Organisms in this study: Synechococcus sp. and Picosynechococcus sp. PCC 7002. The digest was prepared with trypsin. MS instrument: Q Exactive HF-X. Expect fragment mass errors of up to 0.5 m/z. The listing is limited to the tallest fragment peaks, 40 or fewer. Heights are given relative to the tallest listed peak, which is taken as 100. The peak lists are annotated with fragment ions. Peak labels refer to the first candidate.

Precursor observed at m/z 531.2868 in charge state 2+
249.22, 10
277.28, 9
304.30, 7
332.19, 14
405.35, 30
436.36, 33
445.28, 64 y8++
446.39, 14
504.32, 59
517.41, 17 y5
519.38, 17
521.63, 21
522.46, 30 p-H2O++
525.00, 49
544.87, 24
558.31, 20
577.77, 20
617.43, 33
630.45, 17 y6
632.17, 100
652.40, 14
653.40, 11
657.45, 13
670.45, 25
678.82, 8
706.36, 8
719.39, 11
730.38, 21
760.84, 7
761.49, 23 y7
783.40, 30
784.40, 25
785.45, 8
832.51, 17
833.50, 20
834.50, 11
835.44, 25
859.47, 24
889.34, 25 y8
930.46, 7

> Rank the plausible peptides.
TAQMLAELGK
Confidence: 0.99

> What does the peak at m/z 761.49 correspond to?
mz=761.49; ion=y7; description=the last 7 residues (MLAELGK), charge 1+

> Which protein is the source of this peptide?
4-hydroxy-tetrahydrodipicolinate reductase (dapB, B1XIL4, Picosynechococcus sp.), residues 179 to 188.